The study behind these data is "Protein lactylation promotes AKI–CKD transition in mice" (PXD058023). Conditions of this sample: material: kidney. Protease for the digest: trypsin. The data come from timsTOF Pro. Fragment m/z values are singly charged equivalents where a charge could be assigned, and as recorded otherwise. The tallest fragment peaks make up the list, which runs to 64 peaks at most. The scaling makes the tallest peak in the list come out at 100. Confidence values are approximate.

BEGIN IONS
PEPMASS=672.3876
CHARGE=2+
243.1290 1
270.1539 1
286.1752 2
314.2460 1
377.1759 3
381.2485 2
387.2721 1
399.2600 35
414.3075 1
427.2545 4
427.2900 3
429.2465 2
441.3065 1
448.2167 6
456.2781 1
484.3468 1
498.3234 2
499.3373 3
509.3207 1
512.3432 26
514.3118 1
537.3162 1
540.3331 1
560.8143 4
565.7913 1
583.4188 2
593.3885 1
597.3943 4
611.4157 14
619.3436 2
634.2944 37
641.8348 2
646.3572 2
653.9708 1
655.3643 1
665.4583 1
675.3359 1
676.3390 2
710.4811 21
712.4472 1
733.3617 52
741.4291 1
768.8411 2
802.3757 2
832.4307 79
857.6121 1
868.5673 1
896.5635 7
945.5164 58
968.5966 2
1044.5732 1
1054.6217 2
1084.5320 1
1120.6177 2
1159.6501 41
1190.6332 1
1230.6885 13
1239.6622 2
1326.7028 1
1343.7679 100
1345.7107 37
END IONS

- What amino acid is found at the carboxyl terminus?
  Arginine, R.

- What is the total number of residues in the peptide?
  11 amino acid residues.

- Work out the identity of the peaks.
  377.18,y3
448.22,y4
634.29,y5
733.36,y6
832.43,y7
945.52,y8
1159.65,y9
1230.69,y10
399.26,b3
512.34,b4
611.42,b5
710.48,b6
896.56,b7
1054.62,b9
381.25,b3-H2O
484.35,a4
583.42,a5
868.57,a7
1343.77,precursor
286.18,internal-AK(+86.04)
427.29,internal-K(+86.04)LV

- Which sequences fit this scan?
  IAK(+86.04)LVVWASDR - 0.90

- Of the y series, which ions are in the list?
  y3, y4, y5, y6, y7, y8, y9 and y10.

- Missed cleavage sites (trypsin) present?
  The peptide contains none.

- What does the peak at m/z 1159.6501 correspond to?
  m/z 1159.6501, ion y9, the last 9 residues (KLVVWASDR), charge 1+.

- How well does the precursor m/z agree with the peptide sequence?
  The error is -0.2 ppm, given a calculated m/z of 672.3877.